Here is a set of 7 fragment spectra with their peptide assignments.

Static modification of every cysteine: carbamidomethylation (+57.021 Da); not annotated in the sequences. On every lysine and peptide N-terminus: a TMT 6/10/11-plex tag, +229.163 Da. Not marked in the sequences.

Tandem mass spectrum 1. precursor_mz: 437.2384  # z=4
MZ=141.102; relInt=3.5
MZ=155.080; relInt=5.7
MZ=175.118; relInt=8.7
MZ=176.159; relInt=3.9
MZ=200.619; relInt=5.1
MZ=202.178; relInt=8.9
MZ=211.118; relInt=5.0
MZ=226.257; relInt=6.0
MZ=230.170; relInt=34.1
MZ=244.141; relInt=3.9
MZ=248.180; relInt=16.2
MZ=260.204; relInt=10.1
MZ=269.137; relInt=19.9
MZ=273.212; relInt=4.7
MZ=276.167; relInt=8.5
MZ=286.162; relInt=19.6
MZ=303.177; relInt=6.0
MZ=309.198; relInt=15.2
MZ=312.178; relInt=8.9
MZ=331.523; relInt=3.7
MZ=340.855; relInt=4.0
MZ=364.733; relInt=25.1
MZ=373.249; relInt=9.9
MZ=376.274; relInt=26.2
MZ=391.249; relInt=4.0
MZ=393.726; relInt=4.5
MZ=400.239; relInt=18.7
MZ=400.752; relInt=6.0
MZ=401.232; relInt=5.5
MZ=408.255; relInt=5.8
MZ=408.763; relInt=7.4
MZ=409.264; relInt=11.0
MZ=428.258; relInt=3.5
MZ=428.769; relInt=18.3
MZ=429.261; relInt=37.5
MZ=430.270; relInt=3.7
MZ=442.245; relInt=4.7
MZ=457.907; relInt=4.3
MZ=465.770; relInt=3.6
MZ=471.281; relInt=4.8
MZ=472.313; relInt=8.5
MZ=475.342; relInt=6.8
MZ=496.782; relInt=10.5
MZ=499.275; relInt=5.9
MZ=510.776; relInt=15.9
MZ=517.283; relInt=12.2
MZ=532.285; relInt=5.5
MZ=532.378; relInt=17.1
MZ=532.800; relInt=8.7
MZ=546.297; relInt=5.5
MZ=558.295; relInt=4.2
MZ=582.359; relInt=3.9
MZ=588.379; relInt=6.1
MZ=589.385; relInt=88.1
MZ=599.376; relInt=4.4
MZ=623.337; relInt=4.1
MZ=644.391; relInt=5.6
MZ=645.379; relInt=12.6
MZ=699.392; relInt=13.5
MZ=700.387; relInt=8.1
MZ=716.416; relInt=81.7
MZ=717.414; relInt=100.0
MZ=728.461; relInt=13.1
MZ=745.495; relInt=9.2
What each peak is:
175.118 → y1
200.619 → y4++
230.170 → intact tag
303.177 → y3
340.855 → b8+++
393.726 → b6++
442.245 → b7++
510.776 → b8++
546.297 → b9++
558.295 → y6
623.337 → b11++
First choice: GQGASRPHAPGTPAGR
Confidence in the match: 90%
Could also be: none in contention
Explained intensity: 11% | Order not fixed by the main ion series: G1-R6, A14-G15

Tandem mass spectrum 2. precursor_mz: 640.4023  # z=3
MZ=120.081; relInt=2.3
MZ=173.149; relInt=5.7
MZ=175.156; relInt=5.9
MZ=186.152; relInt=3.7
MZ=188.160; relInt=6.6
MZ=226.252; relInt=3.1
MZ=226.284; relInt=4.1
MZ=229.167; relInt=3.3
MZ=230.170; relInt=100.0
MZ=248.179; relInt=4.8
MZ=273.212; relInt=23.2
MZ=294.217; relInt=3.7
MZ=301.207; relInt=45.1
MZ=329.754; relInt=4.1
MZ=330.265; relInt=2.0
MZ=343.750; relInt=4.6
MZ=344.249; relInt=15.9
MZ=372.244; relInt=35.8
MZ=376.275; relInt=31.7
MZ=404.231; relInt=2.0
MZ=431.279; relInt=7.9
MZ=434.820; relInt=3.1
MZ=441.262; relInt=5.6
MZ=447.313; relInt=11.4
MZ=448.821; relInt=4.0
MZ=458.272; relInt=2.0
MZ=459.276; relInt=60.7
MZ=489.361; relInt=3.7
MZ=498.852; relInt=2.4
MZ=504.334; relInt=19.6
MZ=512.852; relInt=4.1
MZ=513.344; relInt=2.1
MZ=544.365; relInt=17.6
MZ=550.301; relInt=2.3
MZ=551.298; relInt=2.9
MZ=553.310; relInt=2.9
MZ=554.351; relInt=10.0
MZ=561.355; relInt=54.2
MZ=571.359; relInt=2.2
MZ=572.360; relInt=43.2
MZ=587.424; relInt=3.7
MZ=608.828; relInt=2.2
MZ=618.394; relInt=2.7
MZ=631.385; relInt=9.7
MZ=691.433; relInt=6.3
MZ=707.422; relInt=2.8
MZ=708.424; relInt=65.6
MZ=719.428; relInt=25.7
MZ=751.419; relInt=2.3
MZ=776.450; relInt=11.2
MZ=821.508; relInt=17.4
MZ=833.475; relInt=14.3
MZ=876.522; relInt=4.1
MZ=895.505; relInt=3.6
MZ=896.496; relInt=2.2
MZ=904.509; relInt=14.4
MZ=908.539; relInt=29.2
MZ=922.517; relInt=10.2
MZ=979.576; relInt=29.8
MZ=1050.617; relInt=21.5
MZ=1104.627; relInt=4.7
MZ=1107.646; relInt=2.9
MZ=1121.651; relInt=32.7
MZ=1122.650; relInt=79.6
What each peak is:
230.170 → intact tag
294.217 → b1++
343.750 → b2++
376.275 → y1
448.821 → b4++
489.361 → y2
504.334 → b5-NH3++
512.852 → b5++
587.424 → b1
618.394 → y3
707.422 → b8-NH3++
895.505 → y5
First choice: KVPLQYNELK
Confidence in the match: 90%
Could also be: none in contention
Explained intensity: 19% | Order not fixed by the main ion series: P3-L4, Y6-N7

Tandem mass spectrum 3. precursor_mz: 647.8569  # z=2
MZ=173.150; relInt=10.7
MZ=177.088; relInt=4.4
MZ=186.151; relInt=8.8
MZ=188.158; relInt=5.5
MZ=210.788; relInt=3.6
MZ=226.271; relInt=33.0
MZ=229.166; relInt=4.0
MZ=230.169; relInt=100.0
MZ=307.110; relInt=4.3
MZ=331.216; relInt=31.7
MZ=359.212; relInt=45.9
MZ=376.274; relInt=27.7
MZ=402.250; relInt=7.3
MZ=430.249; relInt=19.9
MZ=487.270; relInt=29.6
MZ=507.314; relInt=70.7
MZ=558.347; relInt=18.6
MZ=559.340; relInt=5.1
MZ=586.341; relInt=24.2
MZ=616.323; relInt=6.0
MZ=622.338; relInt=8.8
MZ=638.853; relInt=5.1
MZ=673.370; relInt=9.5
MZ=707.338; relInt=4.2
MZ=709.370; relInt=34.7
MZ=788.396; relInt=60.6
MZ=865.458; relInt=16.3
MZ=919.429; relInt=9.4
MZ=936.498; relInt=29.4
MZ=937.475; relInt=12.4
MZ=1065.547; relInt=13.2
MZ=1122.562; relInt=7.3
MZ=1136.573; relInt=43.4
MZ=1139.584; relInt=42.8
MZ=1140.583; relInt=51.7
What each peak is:
230.169 → intact tag
331.216 → a1
359.212 → b1
376.274 → y1
402.250 → a2
430.249 → b2
487.270 → b3
507.314 → y2
558.347 → a4
586.341 → b4
622.338 → y3
638.853 → parent-H2O++
673.370 → b5
709.370 → y4
788.396 → b6
865.458 → y6
919.429 → b7
936.498 → y7
First choice: EAGVSDMK
Confidence in the match: 99%
Could also be: none in contention
Explained intensity: 68% | Order not fixed by the main ion series: none

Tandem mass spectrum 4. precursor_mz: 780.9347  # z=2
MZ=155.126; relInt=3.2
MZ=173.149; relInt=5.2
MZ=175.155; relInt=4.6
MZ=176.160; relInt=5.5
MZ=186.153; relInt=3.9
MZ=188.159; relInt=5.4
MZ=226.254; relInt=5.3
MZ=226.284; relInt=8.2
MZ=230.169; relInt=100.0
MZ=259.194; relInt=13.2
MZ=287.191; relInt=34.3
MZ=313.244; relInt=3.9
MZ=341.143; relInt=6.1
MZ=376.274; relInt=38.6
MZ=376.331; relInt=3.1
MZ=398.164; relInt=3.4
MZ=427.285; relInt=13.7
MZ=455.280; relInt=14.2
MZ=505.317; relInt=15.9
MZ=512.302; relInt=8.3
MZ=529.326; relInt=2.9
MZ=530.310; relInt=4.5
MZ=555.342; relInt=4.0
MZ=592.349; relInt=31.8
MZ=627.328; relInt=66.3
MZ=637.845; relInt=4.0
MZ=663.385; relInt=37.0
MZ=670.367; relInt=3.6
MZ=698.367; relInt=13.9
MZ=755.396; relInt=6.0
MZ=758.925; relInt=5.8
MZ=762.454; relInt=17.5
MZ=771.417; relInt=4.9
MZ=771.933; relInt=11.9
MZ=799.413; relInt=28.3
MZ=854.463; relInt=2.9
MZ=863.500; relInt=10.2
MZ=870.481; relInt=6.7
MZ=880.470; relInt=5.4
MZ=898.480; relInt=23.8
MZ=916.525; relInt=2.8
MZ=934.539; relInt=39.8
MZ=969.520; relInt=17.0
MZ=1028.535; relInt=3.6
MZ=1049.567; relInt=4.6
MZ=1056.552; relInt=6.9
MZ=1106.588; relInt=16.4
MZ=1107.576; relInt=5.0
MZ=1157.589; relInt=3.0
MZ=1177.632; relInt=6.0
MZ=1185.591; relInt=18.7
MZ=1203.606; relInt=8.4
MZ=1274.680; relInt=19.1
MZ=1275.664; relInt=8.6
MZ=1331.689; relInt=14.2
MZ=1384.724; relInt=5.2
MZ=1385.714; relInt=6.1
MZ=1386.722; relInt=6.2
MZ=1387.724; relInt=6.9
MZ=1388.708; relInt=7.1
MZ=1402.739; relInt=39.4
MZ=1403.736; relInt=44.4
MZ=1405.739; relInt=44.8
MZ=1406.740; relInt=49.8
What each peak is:
230.169 → intact tag
259.194 → a1
287.191 → b1
341.143 → internal PAGD
376.274 → y1
427.285 → a3
455.280 → b3
505.317 → y2
512.302 → b4
592.349 → y3
627.328 → b5
637.845 → y11++
663.385 → y4
670.367 → a6
698.367 → b6
762.454 → y5
771.417 → a7
771.933 → parent-H2O++
799.413 → b7
863.500 → y6
870.481 → a8
880.470 → b8-H2O
898.480 → b8
916.525 → y7-H2O
934.539 → y7
969.520 → b9
1049.567 → y8
1056.552 → b10
1106.588 → y9
1177.632 → y10
1185.591 → b11
1274.680 → y11
First choice: GPAGDATVASEK
Confidence in the match: 99%
Could also be: none in contention
Explained intensity: 66% | Order not fixed by the main ion series: none

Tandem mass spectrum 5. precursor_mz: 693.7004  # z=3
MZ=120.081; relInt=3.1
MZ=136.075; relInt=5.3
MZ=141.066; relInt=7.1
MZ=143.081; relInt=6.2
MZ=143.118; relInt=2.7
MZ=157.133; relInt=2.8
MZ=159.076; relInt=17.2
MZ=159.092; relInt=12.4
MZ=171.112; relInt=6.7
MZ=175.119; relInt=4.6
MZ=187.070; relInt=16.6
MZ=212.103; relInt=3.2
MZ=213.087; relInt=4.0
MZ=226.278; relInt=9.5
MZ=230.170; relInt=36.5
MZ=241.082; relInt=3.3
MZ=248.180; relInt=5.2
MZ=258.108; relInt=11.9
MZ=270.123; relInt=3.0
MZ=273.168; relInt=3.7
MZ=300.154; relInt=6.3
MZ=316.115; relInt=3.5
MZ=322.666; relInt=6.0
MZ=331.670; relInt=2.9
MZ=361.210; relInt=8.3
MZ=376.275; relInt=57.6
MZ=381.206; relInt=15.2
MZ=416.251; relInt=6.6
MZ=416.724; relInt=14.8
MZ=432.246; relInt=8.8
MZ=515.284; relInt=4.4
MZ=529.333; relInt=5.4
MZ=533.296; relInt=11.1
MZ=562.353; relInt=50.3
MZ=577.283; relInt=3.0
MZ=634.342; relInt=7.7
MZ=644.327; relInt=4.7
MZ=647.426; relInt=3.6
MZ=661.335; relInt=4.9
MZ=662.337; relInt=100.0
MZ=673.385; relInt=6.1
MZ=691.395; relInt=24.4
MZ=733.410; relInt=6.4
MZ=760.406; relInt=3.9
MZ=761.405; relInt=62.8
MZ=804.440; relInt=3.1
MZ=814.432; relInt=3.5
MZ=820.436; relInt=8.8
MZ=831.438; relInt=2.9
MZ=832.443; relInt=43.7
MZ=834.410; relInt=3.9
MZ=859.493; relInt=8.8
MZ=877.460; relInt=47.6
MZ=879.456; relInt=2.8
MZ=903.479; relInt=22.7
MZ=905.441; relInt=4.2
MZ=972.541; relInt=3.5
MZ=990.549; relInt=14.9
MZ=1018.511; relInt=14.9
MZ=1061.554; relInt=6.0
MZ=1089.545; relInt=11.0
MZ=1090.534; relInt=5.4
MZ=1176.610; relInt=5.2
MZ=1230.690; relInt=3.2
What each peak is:
143.081 → internal AA
143.118 → internal VA-CO
159.076 → internal AD-CO
159.092 → immonium W
171.112 → internal VA
187.070 → internal AD
230.170 → intact tag
258.108 → internal AAD
273.168 → y2-NH3++
300.154 → internal EVA
316.115 → internal GEE
361.210 → b1
376.275 → y1
432.246 → b2
515.284 → b3-H2O
533.296 → b3
562.353 → y2
634.342 → a4
644.327 → b4-H2O
662.337 → b4
673.385 → y3-H2O
691.395 → y3
733.410 → a5
761.405 → b5
814.432 → b6-H2O
820.436 → y4
832.443 → b6
877.460 → y5
903.479 → b7
972.541 → y6-H2O
990.549 → y6
1018.511 → b8
1061.554 → a9
1089.545 → b9
1176.610 → y8
First choice: MATEVAADALGEEWK
Confidence in the match: 99%
Could also be: none in contention
Explained intensity: 81% | Order not fixed by the main ion series: none

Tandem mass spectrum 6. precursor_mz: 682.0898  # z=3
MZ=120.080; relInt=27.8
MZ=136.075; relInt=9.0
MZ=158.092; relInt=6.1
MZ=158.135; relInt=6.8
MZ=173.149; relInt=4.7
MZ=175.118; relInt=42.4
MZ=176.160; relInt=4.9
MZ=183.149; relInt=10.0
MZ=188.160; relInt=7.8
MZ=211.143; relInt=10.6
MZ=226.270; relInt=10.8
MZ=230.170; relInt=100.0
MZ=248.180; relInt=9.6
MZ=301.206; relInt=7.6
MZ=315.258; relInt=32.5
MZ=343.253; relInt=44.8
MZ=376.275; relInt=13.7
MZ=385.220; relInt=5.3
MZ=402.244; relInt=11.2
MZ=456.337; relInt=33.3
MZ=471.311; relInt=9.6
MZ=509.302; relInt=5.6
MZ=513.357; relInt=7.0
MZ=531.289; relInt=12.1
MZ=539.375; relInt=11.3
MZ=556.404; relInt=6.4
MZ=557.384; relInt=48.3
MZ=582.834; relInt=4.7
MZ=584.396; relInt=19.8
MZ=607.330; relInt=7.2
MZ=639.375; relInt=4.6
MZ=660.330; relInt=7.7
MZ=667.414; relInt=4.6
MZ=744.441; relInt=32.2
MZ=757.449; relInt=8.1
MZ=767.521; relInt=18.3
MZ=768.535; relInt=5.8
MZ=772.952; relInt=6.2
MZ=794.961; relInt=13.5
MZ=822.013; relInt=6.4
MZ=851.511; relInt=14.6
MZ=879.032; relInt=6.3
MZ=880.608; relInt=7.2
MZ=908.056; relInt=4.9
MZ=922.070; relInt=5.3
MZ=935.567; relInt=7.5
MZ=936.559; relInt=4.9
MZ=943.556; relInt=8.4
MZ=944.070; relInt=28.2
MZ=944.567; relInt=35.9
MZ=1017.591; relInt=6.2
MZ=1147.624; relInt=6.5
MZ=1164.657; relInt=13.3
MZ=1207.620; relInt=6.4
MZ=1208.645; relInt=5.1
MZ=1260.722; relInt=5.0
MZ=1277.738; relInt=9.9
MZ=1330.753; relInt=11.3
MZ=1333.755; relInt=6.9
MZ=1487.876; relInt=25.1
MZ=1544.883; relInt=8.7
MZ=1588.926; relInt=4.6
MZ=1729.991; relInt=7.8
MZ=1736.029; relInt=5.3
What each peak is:
120.080 → immonium F
158.092 → y1-NH3
175.118 → y1
183.149 → internal PI-CO
211.143 → internal PI
230.170 → intact tag
315.258 → a1
343.253 → b1
385.220 → y3-NH3
402.244 → y3
456.337 → b2
509.302 → y6++
531.289 → y4
539.375 → b3-H2O
557.384 → b3
582.834 → y7++
639.375 → y8++
660.330 → y5
744.441 → y10++
767.521 → b5
794.961 → y11++
822.013 → b10++
851.511 → y12++
879.032 → b11++
880.608 → b6
935.567 → b12++
1017.591 → y6
1147.624 → y7-NH3
1164.657 → y7
1260.722 → y8-NH3
1277.738 → y8
1487.876 → y10
1588.926 → y11
First choice: ILTPIIFKEENLR
Confidence in the match: 99%
Could also be: none in contention
Explained intensity: 67% | Order not fixed by the main ion series: P4-I5

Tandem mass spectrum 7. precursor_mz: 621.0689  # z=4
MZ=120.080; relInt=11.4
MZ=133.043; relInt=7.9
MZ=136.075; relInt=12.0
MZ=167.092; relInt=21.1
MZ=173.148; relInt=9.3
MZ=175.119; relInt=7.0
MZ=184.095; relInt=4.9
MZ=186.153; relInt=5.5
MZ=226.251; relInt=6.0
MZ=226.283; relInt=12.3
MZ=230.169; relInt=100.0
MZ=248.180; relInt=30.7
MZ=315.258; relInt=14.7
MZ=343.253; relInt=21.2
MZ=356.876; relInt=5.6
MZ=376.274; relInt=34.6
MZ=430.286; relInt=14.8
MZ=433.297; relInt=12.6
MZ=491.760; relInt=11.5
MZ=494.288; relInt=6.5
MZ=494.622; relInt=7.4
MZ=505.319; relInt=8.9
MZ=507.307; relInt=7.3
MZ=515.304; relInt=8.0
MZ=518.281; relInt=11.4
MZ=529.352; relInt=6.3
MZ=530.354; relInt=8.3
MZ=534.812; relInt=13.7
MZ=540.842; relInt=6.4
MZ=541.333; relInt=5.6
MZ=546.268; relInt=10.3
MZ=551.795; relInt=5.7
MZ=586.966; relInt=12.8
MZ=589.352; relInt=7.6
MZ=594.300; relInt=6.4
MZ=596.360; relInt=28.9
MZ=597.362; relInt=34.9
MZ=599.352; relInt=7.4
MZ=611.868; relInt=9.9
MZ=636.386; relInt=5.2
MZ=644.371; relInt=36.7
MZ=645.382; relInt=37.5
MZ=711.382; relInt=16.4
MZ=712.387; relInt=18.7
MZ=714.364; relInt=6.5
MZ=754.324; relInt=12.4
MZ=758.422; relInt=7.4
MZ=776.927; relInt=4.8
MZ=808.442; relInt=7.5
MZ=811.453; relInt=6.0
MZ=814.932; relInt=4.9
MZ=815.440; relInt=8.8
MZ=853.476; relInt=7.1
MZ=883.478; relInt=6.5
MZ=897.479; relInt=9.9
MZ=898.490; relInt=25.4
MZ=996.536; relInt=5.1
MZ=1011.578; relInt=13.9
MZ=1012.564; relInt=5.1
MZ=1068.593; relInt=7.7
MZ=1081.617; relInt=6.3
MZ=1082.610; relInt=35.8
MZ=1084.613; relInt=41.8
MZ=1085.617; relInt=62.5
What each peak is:
120.080 → immonium F
133.043 → immonium C(cam)
175.119 → y1
230.169 → intact tag
356.876 → b6+++
534.812 → b6++
594.300 → y6
754.324 → y7
814.932 → b11++
815.440 → b11++ isotope
First choice: GHTGEKPFVCGVCGAGFSR
Confidence in the match: 90%
Could also be: none in contention
Explained intensity: 19% | Order not fixed by the main ion series: G1-K6, P7-G11, G14-S18

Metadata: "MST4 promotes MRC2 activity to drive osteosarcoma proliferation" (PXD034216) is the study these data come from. Organism(s): Homo sapiens. The sample: strain: SaOS-2; material: osteosarcoma cells; tmt mix: MST4 overexpression and empty vector control, three replicates each. Cleavage enzyme: trypsin. Run on Orbitrap Fusion, fragmented with HCD.